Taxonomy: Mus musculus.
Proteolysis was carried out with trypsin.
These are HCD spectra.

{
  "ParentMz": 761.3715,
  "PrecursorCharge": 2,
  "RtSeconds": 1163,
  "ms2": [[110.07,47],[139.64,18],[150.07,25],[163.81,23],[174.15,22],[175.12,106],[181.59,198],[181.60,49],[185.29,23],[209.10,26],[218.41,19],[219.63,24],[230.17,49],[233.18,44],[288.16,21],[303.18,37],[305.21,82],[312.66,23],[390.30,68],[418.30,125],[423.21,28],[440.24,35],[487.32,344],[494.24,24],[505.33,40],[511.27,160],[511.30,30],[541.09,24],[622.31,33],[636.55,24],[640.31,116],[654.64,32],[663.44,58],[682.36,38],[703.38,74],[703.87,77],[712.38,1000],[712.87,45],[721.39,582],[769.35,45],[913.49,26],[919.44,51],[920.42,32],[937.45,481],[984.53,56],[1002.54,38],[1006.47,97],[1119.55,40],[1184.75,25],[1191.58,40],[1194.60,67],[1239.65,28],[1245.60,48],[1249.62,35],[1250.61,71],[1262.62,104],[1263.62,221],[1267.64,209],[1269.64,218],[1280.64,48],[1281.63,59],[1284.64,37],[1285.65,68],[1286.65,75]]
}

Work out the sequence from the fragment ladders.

Precursor: m/z 761.3715; charge: 2+; neutral mass: 1520.728 Da.

y-ion series, C-terminus onward, starting at 19.018 (water plus a proton):
y1 175.12: +156.10 = R
y2 303.18: +128.06 = Q
y3 440.24: +137.06 = H
y4 511.27: +71.03 = A
y5 640.31: +129.04 = E
y6 769.35: +129.04 = E
y8 937.45: +168.10 = possibly A + P (order not shown)
The last y ion falls 584.29 short of MH+, which corresponds to an unread stretch

Putting the steps together: <584.29><168.10>EEAHQR. This is not a full sequence.

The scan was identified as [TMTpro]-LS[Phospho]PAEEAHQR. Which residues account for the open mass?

- [TMTpro]-LS[Phospho]: calculated 584.290, observed 584.29
- PA: calculated 168.090, observed 168.10
The peptide's calculated mass is 1520.731 Da.

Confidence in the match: firm
Fragment ions: immonium H 110.07, y1 175.12, AH internal 209.10, y2 303.18, whole tag 305.21, a1 390.30, b1 418.30, y3-NH3 423.21, y3 440.24, b2-H3PO4 487.32, y4-NH3 494.24, y4 511.27, y5-H2O 622.31, y5 640.31, prec-H3PO4 2+ 712.38, y6 769.35, b6-H3PO4 913.49, y8-H2O 919.44, y8-NH3 920.42, y8 937.45, b7-H3PO4 984.53, y9-H3PO4 1006.47